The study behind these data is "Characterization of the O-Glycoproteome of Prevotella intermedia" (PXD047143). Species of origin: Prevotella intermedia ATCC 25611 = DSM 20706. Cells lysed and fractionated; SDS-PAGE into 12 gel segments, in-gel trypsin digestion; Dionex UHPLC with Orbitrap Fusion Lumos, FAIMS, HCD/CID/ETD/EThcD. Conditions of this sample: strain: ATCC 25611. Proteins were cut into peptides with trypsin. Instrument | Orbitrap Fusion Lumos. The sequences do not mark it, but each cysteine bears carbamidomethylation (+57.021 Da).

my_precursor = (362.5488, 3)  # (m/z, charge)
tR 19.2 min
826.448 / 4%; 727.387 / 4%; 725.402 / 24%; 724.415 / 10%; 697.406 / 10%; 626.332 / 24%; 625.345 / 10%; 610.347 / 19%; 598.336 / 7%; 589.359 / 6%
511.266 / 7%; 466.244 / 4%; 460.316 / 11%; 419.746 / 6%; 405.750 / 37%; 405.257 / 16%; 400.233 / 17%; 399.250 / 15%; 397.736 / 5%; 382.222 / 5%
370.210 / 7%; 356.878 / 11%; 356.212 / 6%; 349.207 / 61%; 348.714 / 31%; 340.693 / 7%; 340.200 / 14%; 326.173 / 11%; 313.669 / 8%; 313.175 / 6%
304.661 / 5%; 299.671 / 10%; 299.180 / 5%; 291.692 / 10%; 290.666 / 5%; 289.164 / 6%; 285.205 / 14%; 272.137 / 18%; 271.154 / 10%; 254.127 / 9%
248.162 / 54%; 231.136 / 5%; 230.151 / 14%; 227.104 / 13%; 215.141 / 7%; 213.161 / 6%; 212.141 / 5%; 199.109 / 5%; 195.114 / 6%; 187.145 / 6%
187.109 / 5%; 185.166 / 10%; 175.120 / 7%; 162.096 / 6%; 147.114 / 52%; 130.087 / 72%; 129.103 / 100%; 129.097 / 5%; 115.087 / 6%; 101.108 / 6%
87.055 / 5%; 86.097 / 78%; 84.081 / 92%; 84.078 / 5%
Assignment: N[+0.9840]RKPEVITK [90%]
Modified residues: deamidation on N1
Precursor error: +0.5 ppm
Share of listed intensity explained: 67%
Bond coverage: 7 of 8
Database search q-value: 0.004
Neutral mass: 1084.625 Da
Ion assignments: [(84.08, "K-NH3 immonium"), (86.10, "L/I immonium"), (101.11, "K immonium"), (129.10, "y(1)-H2O"), (130.09, "y(1)-NH3"), (147.11, "y(1)"), (185.17, "internal-VI-CO"), (187.15, "internal-IT-CO"), (199.11, "internal-PE-CO"), (213.16, "internal-VI"), (215.14, "internal-IT"), (227.10, "internal-PE"), (230.15, "y(2)-H2O"), (231.14, "y(2)-NH3"), (248.16, "y(2)"), (254.13, "b(2)-H2O"), (272.14, "b(2)"), (285.21, "internal-RK"), (304.66, "b(5)-H2O++"), (313.67, "b(5)++"), (326.17, "internal-PEV"), (356.88, "precursor-NH3+++"), (382.22, "b(3)-H2O"), (400.23, "b(3)"), (419.75, "b(7)++"), (460.32, "y(4)"), (589.36, "y(5)"), (598.34, "a(5)"), (626.33, "b(5)"), (697.41, "a(6)"), (725.40, "b(6)")]